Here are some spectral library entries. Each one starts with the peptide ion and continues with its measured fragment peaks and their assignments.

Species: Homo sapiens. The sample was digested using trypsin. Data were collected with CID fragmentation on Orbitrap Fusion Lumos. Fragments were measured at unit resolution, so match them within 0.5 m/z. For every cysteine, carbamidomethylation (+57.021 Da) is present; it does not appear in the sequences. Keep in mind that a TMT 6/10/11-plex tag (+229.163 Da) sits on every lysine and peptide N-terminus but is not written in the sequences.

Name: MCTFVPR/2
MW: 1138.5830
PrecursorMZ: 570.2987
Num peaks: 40
230.18 24
255.15 22 y2-NH3
272.17 14 y2
361.28 12 b1
376.36 17
428.62 20
464.35 11
492.35 11
499.28 18
505.18 11
505.84 49
518.41 9 y4
520.96 18
524.85 12
526.09 10
534.80 69
537.35 9
538.40 9
547.38 9
548.33 32
549.23 14
552.49 16
553.74 14
558.57 12
561.50 75 p-H2O++
619.43 11 y5
622.25 10 b3
769.38 41 b4
779.46 30 y6
797.47 14
840.58 11
868.51 100 b5
910.53 30
971.47 10
981.56 29
982.52 39
983.55 26
984.56 23
985.55 27
1026.50 8
Probability: 99%

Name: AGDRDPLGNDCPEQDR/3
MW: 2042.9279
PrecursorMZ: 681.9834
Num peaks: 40
336.84 7
372.95 40 b5++
412.97 4
418.28 7 y3
473.32 11 b3
474.27 4 b3 isotope
563.58 4 b9++
610.28 22
612.51 6
621.16 100 b10++
636.24 4
644.37 8 y5
646.60 5
647.52 4
650.47 6
653.33 5
664.33 10
670.76 5
673.37 4
676.66 6
701.32 11 b11++
727.43 7 b5-NH3
744.47 5 b5
786.81 20 y13++
787.60 4
788.57 6
804.43 34 y6
805.47 22 y6 isotope
814.41 16
878.35 5
927.66 4
935.40 5 b15++
936.06 46
944.17 15
945.17 11
946.07 7
1090.55 4 y9
1091.40 4
1300.65 8 y11
1301.70 17
Probability: 99%

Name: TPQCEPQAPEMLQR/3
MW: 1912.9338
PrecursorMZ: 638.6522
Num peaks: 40
226.09 4
278.73 2
290.08 3
297.21 2
303.22 3 y2
331.29 3 b1
358.59 4
377.80 9
387.28 14 y6++
416.27 2 y3
422.99 11 y7++
471.55 3
526.88 6
535.42 100 y9++
536.40 2
547.36 4 y4
556.37 10 b3
562.42 6 b8-H2O++
571.40 66 b8++
599.89 3 y10++
606.88 4
608.57 2
617.43 7
625.40 2
626.95 4
629.95 5
676.35 2 y5
716.39 5 b4
749.92 4 b11++
773.49 52 y6
774.46 4 y6 isotope
806.54 6 b12++
844.54 12 y7
845.45 55 b5
846.46 4 b5 isotope
856.04 3
870.54 2 b13++
1069.62 19 y9
1070.59 6 b7
1141.63 9 b8
Probability: 99%